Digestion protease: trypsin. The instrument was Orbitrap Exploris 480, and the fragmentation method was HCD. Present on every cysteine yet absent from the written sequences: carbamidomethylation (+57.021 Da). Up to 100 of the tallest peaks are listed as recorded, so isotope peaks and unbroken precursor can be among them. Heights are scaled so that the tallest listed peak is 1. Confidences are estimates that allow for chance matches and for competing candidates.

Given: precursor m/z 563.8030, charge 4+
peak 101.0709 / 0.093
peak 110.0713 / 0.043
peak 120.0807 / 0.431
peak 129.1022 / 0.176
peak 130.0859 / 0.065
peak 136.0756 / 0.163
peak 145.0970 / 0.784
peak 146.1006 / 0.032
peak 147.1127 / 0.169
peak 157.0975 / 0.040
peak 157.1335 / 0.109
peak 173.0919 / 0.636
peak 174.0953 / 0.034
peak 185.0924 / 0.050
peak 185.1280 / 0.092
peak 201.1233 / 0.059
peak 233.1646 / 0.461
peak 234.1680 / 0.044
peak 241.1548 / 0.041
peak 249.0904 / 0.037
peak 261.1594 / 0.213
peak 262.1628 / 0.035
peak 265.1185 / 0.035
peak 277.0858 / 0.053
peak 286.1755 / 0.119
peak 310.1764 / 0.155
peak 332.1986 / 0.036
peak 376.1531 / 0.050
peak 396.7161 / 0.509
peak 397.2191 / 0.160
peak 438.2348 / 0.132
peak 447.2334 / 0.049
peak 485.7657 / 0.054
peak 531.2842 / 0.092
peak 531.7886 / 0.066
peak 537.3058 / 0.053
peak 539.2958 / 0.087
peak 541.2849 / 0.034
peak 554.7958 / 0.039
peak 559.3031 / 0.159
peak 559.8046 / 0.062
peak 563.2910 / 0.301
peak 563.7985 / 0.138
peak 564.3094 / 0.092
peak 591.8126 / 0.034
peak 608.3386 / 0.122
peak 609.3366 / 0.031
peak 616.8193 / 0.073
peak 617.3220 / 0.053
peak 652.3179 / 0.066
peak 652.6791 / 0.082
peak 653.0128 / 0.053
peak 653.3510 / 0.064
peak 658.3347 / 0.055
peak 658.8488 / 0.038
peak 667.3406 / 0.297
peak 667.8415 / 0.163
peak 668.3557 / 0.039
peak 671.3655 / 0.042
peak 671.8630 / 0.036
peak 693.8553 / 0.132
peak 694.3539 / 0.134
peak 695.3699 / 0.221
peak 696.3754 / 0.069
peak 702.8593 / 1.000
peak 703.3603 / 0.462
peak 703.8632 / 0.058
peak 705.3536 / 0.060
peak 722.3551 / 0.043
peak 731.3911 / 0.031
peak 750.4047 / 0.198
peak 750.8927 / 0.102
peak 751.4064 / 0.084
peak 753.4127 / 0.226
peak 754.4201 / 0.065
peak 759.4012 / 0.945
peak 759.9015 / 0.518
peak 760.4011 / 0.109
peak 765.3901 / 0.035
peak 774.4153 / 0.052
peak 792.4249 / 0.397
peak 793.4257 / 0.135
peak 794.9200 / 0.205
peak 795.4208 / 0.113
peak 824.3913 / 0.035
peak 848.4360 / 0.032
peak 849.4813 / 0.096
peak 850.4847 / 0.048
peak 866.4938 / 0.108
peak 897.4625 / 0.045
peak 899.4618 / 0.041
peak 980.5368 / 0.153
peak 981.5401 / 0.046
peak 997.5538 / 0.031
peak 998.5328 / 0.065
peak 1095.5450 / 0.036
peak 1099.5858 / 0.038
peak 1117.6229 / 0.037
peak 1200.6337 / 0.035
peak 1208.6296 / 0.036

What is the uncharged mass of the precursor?
2251.183 Da = 4 × (m/z − 1.00728).

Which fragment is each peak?
m/z 396.7161: y7^2
m/z 233.1646: a2
m/z 120.0807: immonium F
m/z 792.4249: y7
m/z 695.3699: y6
m/z 261.1594: b2
m/z 129.1022: y1-H2O
m/z 147.1127: y1
m/z 136.0756: immonium Y
m/z 397.2191: y7^2 M+1
m/z 559.3031: p-H2O^4
m/z 310.1764: y2
m/z 793.4257: y7 M+1
m/z 438.2348: y3
m/z 608.3386: y5
m/z 101.0709: immonium Q
m/z 751.4064: p^3
m/z 696.3754: y6 M+1
m/z 130.0859: y1-NH3
m/z 774.4153: y7-H2O
m/z 234.1680: a2 M+1
m/z 671.3655: b13-H2O^2
m/z 332.1986: b3
m/z 671.8630: b13-H2O^2 M+1
m/z 262.1628: b2 M+1
m/z 609.3366: y5 M+1

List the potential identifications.
FLADNKGKEGVVTTPSGLQYK
Probability: 0.99
Probable co-eluting peptide: TAIATDHNITLTGAYK, 3+, precursor 563.96. Ions: b2 173.0919, b3 286.1755, y7 753.4127, b8 824.3913, y8 866.4938, y9 980.5368